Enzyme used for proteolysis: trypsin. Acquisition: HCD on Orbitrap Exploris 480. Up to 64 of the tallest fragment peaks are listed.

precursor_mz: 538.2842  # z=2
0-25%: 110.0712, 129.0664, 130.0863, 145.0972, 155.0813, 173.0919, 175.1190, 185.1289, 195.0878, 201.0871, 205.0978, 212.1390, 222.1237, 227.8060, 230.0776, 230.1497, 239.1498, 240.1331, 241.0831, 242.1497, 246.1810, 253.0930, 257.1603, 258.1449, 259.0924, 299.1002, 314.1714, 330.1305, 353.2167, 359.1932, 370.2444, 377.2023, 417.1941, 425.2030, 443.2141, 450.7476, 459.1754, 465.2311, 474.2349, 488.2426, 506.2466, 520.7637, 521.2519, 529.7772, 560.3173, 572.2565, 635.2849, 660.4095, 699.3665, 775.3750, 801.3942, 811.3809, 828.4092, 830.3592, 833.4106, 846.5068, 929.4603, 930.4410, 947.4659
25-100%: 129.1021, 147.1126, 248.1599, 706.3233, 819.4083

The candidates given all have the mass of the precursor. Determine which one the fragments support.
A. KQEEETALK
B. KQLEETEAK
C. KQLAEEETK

Candidate C.

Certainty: near certain
Fragment ions: 129.10 is y1-H2O; 819.41 is y7; 147.11 is y1; 248.16 is y2; 706.32 is y6; 930.44 is y8-NH3; 947.47 is y8; 130.09 is y1-NH3; 240.13 is b2-NH3; 239.15 is b2-H2O; 506.25 is y4; 635.28 is y5; 359.19 is y3-H2O; 377.20 is y3; 929.46 is b8; 259.09 is internal-EE; 201.09 is internal-AE; 257.16 is b2; 474.23 is y8²⁺; 828.41 is b7; 230.15 is y2-H2O; 699.37 is b6; 443.21 is internal-LAEE; 330.13 is internal-AEE; 465.23 is b8²⁺; 173.09 is internal-AE-CO; 801.39 is y7-H2O; 370.24 is b3; 185.13 is internal-LA; 242.15 is internal-QL; 241.08 is internal-EE-H2O; 314.17 is internal-LAE; 212.14 is b4-H2O²⁺; 811.38 is b7-NH3; 353.22 is b3-NH3